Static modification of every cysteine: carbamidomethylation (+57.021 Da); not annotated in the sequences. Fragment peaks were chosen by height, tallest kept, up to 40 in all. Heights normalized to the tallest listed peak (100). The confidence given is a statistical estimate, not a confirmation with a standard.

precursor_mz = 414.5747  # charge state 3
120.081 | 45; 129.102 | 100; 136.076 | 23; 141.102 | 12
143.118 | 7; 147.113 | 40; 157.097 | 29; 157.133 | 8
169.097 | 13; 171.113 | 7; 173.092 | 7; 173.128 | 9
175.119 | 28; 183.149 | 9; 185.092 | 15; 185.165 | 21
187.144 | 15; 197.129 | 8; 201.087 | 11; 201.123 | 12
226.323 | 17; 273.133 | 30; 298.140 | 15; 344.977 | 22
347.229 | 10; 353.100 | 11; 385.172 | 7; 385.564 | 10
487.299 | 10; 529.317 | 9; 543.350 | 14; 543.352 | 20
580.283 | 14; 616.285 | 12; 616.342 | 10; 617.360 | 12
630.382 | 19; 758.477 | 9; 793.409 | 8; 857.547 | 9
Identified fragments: y1 (147.113), y3 (347.229), y5 (543.350), y6 (630.382), y7 (758.477), y8 (857.547), y10²⁺ (529.317), y11³⁺ (385.564), b2 (185.092), b4 (385.172), y1-H2O (129.102), a2 (157.097), PAE internal (298.140)
Best match: SPAEVKSPVTVK (prob. 99%)
Chemical formula: C55H96N14O18 | Calculated monoisotopic mass: 1240.7027 Da | Precursor error: -0.3 ppm | Cleavages seen: 8 of 11 | From protein: Neurofilament heavy polypeptide (Nefh, P16884) | Location: 660-671 | Organism: Rattus norvegicus | Neutral mass: 1240.702 Da

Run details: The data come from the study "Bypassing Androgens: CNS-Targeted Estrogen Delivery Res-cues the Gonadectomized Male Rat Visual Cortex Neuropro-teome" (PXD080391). organism=Rattus norvegicus. The digestion used trypsin. Spectrometer: Orbitrap Exploris 480.